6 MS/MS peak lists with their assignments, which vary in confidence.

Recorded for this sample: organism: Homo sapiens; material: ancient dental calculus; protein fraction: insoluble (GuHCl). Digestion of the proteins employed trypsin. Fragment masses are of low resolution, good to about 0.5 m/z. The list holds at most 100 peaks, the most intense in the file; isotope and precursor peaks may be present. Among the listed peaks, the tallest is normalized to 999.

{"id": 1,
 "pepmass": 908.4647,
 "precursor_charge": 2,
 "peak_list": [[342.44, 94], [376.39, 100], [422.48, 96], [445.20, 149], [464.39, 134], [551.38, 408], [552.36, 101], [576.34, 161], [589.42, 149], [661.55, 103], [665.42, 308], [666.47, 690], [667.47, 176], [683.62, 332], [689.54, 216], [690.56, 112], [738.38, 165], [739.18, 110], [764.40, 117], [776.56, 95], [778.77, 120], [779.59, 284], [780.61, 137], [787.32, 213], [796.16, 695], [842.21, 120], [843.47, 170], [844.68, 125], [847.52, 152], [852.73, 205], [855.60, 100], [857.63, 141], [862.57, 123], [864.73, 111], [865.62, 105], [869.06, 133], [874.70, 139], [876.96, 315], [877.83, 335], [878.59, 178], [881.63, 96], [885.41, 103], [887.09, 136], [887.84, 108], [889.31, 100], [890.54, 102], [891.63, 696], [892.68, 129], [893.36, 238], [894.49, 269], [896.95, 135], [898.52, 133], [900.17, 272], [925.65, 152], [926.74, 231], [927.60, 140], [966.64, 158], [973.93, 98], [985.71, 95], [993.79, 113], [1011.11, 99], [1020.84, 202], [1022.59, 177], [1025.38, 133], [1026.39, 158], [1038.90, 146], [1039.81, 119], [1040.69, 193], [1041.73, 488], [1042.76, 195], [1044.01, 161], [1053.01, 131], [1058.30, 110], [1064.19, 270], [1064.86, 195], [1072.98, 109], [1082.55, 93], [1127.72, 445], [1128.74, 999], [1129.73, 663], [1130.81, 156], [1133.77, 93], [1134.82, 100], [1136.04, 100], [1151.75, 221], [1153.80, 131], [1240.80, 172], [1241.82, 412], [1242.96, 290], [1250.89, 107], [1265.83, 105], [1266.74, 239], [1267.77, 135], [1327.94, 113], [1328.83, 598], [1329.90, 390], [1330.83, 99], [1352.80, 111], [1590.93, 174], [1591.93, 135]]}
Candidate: LIDFSLSN[Deamidated]M[Oxidation]INSGFLK
Estimated confidence: 70%
Other possibilities: LIDFSLSNM[Oxidation]IN[Deamidated]SGFLK, 25%
Peak assignments under the best match: 342.44 [b3], 464.39 [y4], 551.38 [y5], 552.36 [y5 isotope], 576.34 [b5], 661.55 [a6], 665.42 [y6], 689.54 [b6], 690.56 [b6 isotope], 776.56 [b7], 891.63 [b8], 892.68 [b8 isotope], 925.65 [y8], 1040.69 [y9], 1127.72 [y10], 1133.77 [b10-H2O], 1151.75 [b10], 1240.80 [y11], 1265.83 [b11], 1327.94 [y12], 1352.80 [b12]

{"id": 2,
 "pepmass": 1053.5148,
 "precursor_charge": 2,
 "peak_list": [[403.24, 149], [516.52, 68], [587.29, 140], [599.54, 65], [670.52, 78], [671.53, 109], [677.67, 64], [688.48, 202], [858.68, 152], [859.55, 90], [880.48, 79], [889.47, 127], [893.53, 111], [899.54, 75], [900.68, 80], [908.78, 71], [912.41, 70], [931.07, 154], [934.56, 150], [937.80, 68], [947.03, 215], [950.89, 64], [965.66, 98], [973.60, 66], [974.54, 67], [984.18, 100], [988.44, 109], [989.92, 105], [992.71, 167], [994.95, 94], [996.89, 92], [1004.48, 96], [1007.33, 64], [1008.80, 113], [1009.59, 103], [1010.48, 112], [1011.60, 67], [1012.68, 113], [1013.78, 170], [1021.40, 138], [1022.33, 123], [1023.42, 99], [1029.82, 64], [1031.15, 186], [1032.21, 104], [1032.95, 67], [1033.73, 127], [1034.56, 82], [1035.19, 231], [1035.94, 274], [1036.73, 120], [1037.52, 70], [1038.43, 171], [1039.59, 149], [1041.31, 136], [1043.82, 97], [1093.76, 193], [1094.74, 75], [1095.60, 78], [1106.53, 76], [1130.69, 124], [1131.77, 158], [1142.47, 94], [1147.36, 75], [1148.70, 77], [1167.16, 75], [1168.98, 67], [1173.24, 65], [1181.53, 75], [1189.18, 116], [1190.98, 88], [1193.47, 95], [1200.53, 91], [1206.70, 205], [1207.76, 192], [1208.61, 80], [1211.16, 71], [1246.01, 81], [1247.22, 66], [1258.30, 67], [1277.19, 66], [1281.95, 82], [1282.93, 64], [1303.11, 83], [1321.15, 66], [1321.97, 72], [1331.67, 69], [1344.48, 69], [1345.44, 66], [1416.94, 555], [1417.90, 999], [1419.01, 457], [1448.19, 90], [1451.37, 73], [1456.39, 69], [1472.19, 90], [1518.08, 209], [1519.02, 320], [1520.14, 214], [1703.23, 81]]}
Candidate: VLDAGMTPILC[Carbamidomethyl]C[Carbamidomethyl]GEALEVR via the M+2 peak
Estimated confidence: 80%
Other possibilities: something else, 20%
Peak assignments: 403.24 [y3], 516.52 [y4], 587.29 [b6 or y5], 670.52 [b7-H2O], 688.48 [b7], 1043.82 [prec-H2O++], 1093.76 [y9], 1094.74 [y9 isotope], 1206.70 [y10], 1207.76 [y10 isotope], 1331.67 [b12], 1416.94 [y12], 1518.08 [y13 or b14]

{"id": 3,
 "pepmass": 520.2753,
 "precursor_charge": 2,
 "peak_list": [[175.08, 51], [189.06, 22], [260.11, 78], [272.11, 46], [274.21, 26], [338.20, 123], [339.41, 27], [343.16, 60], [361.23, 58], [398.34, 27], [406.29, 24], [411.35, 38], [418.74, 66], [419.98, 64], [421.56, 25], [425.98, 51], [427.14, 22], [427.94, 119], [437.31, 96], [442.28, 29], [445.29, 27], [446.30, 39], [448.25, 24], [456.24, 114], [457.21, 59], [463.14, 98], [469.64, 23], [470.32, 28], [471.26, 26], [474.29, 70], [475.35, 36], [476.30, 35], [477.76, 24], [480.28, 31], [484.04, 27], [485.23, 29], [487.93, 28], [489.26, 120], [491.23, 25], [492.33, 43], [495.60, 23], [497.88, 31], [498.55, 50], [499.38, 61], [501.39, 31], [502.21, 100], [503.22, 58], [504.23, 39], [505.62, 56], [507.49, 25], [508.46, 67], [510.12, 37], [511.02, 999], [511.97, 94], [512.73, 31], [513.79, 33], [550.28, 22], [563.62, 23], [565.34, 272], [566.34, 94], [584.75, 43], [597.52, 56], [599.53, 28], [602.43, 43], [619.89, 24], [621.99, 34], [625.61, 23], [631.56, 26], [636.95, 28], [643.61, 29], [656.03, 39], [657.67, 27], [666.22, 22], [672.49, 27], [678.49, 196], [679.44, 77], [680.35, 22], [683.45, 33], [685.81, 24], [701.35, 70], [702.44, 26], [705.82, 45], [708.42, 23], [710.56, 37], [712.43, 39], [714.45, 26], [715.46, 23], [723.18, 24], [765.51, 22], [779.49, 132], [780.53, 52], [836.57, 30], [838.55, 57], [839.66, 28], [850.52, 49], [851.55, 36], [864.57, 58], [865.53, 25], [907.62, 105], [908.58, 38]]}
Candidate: MGATIQVYR via the M+1 peak
Estimated confidence: 99%
Order not fixed by the main ion series: none
Peak assignments: 175.08 [y1], 189.06 [b2], 260.11 [b3], 338.20 [y2], 343.16 [b4-H2O], 361.23 [b4], 437.31 [y3], 456.24 [b5-H2O], 474.29 [b5], 511.02 [prec-H2O++], 565.34 [y4], 566.34 [y4 isotope], 602.43 [b6], 678.49 [y5], 679.44 [y5 isotope], 701.35 [b7], 702.44 [b7 isotope], 779.49 [y6], 780.53 [y6 isotope], 850.52 [y7], 864.57 [b8], 865.53 [b8 isotope], 907.62 [y8], 908.58 [y8 isotope]

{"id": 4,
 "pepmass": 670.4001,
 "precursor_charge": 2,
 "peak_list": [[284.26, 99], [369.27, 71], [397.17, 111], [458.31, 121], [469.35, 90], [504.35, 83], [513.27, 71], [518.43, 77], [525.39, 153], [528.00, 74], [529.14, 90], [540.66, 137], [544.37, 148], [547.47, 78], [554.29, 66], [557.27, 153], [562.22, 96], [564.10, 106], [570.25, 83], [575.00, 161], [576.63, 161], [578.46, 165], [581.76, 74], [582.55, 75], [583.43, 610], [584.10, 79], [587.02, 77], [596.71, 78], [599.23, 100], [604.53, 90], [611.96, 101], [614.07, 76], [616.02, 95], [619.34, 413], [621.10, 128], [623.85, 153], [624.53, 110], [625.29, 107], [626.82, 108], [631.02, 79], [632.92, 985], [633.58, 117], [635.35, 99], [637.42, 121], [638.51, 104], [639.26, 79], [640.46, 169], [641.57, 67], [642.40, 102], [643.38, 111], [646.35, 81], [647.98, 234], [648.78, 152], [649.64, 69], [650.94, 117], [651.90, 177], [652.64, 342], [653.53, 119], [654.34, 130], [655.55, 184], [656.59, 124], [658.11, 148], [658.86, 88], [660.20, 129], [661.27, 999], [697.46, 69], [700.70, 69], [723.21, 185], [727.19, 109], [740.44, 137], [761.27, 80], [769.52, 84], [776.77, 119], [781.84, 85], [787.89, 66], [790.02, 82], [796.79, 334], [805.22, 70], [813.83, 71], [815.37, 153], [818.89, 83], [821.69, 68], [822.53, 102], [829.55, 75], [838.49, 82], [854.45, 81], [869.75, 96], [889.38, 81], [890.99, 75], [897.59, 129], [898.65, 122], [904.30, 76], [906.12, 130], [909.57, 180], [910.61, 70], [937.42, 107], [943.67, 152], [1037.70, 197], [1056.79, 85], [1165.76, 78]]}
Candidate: IAVLKDGVLQQVG
Estimated confidence: 99%
Error: -1.1 ppm
Order not fixed by the main ion series: none
Peak assignments: 284.26 [b3], 369.27 [a4], 397.17 [b4], 525.39 [b5], 544.37 [y5], 578.46 [y11++], 583.43 [b11++], 614.07 [y12++], 632.92 [b12++], 640.46 [b6], 641.57 [b6 isotope], 643.38 [y6], 661.27 [prec-H2O++], 697.46 [b7], 796.79 [b8], 815.37 [y8], 909.57 [b9], 910.61 [b9 isotope], 943.67 [y9], 1037.70 [b10], 1056.79 [y10], 1165.76 [b11]

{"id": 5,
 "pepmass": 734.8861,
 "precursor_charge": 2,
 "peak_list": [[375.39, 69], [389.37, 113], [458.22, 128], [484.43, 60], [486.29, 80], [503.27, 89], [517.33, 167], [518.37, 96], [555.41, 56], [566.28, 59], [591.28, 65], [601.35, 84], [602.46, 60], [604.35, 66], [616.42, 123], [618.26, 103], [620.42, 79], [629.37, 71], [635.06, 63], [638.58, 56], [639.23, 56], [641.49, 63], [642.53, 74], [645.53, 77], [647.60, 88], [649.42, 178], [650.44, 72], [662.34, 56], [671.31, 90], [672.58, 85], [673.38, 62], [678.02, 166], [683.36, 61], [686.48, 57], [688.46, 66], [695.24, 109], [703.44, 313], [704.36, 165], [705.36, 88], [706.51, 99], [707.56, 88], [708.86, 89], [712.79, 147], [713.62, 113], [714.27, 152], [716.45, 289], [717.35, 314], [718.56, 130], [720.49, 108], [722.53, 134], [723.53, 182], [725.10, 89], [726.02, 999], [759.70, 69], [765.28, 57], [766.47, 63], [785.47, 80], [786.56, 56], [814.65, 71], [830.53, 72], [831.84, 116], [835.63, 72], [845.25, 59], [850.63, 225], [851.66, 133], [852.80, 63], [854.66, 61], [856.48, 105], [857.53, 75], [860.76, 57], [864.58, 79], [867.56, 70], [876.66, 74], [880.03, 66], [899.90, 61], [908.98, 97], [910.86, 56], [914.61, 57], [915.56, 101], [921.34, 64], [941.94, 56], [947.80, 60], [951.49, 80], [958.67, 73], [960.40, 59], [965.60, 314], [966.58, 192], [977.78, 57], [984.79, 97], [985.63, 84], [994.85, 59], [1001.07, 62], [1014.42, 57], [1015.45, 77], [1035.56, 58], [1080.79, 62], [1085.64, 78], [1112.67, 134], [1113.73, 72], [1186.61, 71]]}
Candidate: LGANFDFSVQTIR via the M+1 peak
Estimated confidence: 99%
Order not fixed by the main ion series: A3-N4, T11-R13
Peak assignments: 389.37 [y3], 486.29 [b5-NH3], 503.27 [b5], 517.33 [y4], 601.35 [b6-NH3], 616.42 [y5], 618.26 [b6], 649.42 [y11++], 678.02 [y12++], 686.48 [y6-NH3], 703.44 [y6], 704.36 [y6 isotope], 850.63 [y7], 851.66 [y7 isotope], 951.49 [b9], 965.60 [y8], 966.58 [y8 isotope], 1112.67 [y9], 1113.73 [y9 isotope]

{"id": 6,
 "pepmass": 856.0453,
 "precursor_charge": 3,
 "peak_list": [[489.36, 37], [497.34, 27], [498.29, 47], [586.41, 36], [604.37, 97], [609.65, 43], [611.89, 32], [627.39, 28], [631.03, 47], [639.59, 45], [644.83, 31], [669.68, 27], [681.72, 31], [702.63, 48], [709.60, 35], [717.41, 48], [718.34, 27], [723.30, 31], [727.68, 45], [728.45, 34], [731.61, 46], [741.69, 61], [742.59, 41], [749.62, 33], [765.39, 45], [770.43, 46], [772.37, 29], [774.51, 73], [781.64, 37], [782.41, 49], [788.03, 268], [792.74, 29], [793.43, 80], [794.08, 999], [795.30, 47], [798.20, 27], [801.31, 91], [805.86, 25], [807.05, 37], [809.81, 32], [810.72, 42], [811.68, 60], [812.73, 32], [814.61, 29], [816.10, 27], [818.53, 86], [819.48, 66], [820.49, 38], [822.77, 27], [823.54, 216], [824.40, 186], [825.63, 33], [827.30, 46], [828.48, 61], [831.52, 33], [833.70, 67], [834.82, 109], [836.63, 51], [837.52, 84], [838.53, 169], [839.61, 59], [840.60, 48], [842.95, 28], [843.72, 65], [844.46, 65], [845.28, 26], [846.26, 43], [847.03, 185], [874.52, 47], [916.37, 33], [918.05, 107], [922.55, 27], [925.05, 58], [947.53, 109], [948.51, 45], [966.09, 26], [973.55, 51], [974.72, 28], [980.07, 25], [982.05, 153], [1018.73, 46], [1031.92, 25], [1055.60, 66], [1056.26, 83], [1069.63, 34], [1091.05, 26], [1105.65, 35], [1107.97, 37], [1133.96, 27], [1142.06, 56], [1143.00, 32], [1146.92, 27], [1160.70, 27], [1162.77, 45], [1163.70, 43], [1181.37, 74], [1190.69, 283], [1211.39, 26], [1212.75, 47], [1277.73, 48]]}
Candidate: GEPTAFQSHM[Oxidation]WDGSAESLEDNIK via the M+1 peak
Estimated confidence: 95%
Order not fixed by the main ion series: G1-E2, P3-F6, Q7-W11, D12-G13, S14-A15, E16-E19, D20-K23
Peak assignments: 489.36 [y4], 794.08 [y21+++], 818.53 [y7 or b8], 918.05 [b17++ or y16++], 947.53 [y8], 948.51 [y8 isotope], 982.05 [y17++], 1105.65 [y10], 1277.73 [y12]